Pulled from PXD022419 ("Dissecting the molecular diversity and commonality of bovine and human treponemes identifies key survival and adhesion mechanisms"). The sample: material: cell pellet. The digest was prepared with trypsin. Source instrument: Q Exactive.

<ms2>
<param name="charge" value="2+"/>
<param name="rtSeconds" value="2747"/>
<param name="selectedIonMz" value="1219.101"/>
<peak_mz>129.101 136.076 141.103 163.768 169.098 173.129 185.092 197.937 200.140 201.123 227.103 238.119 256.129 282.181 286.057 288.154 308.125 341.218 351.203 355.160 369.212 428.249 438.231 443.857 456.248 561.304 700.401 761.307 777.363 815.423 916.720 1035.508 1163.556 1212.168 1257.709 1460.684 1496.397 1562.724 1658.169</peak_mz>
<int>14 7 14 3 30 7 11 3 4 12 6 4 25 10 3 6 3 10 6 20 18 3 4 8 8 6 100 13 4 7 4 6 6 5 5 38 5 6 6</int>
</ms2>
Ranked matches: {"SISPALSGYTPAEGAGYDPEQAKK": "fairly high, 90%"}
Mods: none | Explained intensity: 81% | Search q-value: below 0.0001 | Observed mass: 2436.187 Da | Residues whose order the peaks leave open: S1-I2, P4-A5, L6-T10, P11-E13, G14-A15, G16-Y17, P19-K24
Peak labels:
y1-H2O: 129.101
Y immonium: 136.076
internal-PA-CO: 141.103
internal-PA: 169.098
a2: 173.129
internal-SP: 185.092
internal-AK: 200.140
b2: 201.123
internal-PE: 227.103
internal-SPA-H2O: 238.119
internal-SPA: 256.129
internal-PAL: 282.181
b3: 288.154
internal-SGY: 308.125
internal-PEQ: 355.160
internal-ISPA: 369.212
a5: 428.249
b5-H2O: 438.231
b5: 456.248
y6: 700.401
y7: 815.423
y9: 1035.508
y11: 1163.556
y14: 1460.684